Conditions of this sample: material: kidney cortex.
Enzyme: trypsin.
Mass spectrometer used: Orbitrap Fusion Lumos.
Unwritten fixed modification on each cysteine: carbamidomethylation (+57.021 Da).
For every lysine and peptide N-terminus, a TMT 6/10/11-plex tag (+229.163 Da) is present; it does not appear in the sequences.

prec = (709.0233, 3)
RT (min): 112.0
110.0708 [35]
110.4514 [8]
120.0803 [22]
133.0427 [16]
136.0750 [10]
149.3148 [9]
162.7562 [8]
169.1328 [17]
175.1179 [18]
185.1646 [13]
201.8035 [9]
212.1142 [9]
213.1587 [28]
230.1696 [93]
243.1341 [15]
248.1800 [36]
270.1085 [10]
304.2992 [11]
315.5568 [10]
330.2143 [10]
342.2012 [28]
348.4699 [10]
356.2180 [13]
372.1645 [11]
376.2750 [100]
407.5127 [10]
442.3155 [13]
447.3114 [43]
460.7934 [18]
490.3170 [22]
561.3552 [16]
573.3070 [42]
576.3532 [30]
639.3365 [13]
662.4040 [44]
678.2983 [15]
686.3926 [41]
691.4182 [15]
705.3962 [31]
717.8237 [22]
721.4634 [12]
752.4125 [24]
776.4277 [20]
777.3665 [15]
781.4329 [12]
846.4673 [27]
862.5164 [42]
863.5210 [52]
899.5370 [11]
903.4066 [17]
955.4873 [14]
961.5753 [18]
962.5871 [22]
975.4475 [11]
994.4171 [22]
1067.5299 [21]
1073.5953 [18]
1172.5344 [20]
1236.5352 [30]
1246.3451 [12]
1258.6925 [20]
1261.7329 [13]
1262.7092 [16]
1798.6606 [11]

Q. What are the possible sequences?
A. M(ox)EDGVGCLEIAEEAK
Confidence in the match: 0.99

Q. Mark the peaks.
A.
376.2750  y1
447.3114  y2
576.3532  y3
705.3962  y4
776.4277  y5
678.2983  b4
777.3665  b5
994.4171  b7
1236.5352  b9
1172.5344  b9-CH4SO
356.2180  internal LEI
133.0427  imm(C(cam))
230.1696  cleaved tag

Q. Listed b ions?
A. b4, b5, b7 and b9.

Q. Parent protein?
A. Myosin-9 (MYH9, A0ABI7YXZ1), residues 1394 to 1408.